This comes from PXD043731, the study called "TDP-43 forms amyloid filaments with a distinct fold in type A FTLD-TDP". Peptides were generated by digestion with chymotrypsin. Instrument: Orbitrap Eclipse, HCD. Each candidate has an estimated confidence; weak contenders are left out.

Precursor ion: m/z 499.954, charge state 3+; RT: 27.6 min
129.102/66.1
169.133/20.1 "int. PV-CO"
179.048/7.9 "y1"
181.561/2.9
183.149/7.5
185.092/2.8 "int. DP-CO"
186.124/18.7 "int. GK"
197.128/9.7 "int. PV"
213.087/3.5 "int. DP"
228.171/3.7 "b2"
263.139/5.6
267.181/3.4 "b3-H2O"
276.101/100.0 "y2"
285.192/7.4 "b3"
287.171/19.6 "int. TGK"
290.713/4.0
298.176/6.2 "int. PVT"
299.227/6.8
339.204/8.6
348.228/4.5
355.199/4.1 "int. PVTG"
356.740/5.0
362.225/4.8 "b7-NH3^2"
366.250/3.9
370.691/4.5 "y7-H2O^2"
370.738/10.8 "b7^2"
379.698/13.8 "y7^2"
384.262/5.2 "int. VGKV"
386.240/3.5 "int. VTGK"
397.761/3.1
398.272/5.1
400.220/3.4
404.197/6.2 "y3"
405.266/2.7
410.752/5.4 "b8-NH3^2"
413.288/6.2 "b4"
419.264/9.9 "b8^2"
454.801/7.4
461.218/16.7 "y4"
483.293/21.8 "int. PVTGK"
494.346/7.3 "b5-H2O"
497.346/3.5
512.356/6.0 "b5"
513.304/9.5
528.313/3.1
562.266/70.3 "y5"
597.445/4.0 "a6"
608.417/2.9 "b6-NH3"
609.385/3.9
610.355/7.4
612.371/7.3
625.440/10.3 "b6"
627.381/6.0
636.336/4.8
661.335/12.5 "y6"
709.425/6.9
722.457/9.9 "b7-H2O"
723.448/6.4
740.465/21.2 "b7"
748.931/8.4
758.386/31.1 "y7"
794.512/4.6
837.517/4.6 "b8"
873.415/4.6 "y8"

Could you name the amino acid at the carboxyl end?
C, that is, cysteine.

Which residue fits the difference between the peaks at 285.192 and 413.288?
The gap amounts to 128.096; the matching residue is lysine (K) at residue mass 128.095.

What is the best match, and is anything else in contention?
KVGKVIDPVTGKPC[+57.0215]
How sure: almost certain, 99%

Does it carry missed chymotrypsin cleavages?
No, none.

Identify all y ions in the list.
y1, y2, y3, y4, y5, y6, y7 and y8.

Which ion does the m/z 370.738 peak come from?
The peak at m/z 370.738 is the ion b7^2, which here means the first 7 residues (KVGKVID), charge 2+.

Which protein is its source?
Small ribosomal subunit protein uS17m (MRPS17, Q9Y2R5), residues 87 to 100.